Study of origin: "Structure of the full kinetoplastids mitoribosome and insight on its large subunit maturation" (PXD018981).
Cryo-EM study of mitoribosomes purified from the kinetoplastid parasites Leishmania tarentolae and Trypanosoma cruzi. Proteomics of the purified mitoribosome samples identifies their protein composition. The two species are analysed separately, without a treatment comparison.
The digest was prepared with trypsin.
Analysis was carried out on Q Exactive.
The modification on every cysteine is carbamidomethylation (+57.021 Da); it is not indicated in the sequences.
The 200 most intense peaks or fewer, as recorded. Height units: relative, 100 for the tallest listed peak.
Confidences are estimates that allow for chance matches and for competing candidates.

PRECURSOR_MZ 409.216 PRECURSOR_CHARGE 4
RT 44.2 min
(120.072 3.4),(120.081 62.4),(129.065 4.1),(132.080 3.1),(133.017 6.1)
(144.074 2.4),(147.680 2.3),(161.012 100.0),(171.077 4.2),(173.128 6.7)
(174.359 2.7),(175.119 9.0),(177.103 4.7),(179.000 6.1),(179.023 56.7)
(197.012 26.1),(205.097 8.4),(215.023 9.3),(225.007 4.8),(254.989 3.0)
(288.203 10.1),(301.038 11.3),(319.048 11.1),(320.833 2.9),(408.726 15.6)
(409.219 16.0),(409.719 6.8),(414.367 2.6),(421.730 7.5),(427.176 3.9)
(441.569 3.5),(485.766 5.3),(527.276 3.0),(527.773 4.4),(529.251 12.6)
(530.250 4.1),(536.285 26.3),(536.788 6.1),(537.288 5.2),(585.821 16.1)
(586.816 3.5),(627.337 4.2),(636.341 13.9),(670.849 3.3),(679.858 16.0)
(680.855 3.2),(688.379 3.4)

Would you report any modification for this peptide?
No, none.

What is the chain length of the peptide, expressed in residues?
Its length is 15 residues.

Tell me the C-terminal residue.
Arginine (R).

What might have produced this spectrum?
FGASTVTQHTTTARR
Estimated probability: 99%

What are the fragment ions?
y1 = 175.119 | y7(2+) = 421.730 | y8(2+) = 485.766 | y9(2+) = 536.285 | y10(2+) = 585.821 | y11(2+) = 636.341 | y12(2+) = 679.858 | b2 = 205.097 | y6-17 = 688.379 | y9-18(2+) = 527.276 | y9-17(2+) = 527.773 | y11-18(2+) = 627.337 | y12-18(2+) = 670.849 | a2 = 177.103 | F immonium = 120.081 | y9(2+)+i = 536.788 | y9(2+)+2i = 537.288

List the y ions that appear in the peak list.
y1, y7, y8, y9, y10, y11 and y12.

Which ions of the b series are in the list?
b2.